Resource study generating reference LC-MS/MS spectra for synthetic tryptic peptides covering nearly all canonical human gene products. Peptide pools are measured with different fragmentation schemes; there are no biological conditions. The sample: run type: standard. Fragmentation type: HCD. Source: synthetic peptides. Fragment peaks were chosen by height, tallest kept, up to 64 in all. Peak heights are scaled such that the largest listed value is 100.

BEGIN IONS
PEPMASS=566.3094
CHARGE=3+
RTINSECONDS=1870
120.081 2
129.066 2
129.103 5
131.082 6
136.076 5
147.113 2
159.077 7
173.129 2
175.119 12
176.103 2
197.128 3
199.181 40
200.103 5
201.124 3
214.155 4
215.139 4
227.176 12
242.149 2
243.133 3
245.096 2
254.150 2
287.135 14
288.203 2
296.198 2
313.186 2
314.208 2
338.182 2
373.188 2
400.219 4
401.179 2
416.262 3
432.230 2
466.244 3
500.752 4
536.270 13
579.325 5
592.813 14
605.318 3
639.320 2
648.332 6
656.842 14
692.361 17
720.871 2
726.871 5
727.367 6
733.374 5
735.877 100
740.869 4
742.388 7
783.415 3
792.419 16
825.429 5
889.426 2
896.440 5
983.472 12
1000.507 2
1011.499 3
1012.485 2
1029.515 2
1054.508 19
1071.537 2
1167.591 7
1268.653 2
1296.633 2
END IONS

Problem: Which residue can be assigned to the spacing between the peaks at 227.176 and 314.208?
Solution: The difference is 87.032, which corresponds to serine (S), residue mass 87.032.

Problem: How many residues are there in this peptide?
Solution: 14 residues.

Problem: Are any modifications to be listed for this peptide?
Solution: None to report.

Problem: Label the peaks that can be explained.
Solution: y1 175.119 | y2 338.182 | y3 466.244 | y7 1000.507 | y7²⁺ 500.752 | y8 1071.537 | y8²⁺ 536.270 | y9²⁺ 592.813 | y10²⁺ 656.842 | y11²⁺ 692.361 | y12²⁺ 735.877 | y13²⁺ 792.419 | b2 227.176 | b3 314.208 | y4-NH3 605.318 | y5-NH3 733.374 | y6-NH3 896.440 | y7-NH3 983.472 | y8-NH3 1054.508 | y9-NH3 1167.591 | y10-NH3²⁺ 648.332 | y12-H2O²⁺ 726.871 | y12-NH3²⁺ 727.367 | y13-H2O²⁺ 783.415 | b3-H2O 296.198 | a2 199.181 | SA-CO internal 131.082 | SA internal 159.077 | LS-CO internal 173.129 | AQ internal 200.103 | LS internal 201.124 | QI-CO internal 214.155 | QI internal 242.149 | SAQ internal 287.135 | AQI internal 313.186 | LSAQ internal 400.219 | imm. Y 136.076

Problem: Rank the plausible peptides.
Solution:
1. LLSAQIASYQRQYR [99%]

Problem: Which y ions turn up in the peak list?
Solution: y1, y2, y3, y7, y8, y9, y10, y11, y12 and y13.

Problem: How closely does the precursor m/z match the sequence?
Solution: The mass error is +0.4 ppm, as the calculated m/z is 566.3092.